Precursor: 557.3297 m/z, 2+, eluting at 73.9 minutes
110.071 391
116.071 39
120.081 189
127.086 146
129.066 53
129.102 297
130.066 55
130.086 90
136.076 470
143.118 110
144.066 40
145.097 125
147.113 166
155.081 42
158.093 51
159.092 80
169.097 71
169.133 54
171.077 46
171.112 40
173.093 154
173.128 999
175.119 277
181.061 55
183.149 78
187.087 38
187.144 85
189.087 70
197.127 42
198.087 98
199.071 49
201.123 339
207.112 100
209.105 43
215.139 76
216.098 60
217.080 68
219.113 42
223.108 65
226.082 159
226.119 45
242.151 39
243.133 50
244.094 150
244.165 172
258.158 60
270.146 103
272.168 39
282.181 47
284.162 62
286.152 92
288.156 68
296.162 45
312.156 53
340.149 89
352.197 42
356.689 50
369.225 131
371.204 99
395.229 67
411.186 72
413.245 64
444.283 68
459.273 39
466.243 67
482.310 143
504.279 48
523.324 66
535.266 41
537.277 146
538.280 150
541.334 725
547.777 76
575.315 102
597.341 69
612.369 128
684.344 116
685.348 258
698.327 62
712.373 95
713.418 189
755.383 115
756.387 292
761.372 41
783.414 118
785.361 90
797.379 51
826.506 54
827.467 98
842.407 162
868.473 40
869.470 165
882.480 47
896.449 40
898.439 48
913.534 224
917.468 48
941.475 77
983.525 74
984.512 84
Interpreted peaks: y1+ at 147.113, y4+ at 444.283, y5+ at 541.334, y6+ at 612.369, y7+ at 713.418, y8+ at 826.506, y9+ at 913.534, b2+ at 201.123, b3+ at 288.156, b9+ at 868.473, y1-H2O+ at 129.102, y1-NH3+ at 130.086, y5-H2O+ at 523.324, b3-H2O+ at 270.146, a2+ at 173.128, int(PPT) at 296.162, int(PPTV) at 395.229
Likeliest peptide: TVSLTAPPTVK
Posterior probability: 99%
Modified residues: none
Formula: C50H88N12O16
Calculated mass: 1112.6441 Da
Precursor mass error: +0.6 ppm
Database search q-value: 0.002
From protein: Cystinosin (Ctns, P57757)
Residues: 23-33
Protein's organism: Mus musculus
Neutral mass: 1112.645 Da
Peptide ends: one end was not made by the enzyme
Residues whose order the peaks leave open: T1-V2, P8-T9

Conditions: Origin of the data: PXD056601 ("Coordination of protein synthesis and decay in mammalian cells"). organism=Mus musculus. Peptides were generated by digestion with trypsin. The measurements used Orbitrap Exploris 480 as the mass spectrometer and HCD for fragmentation.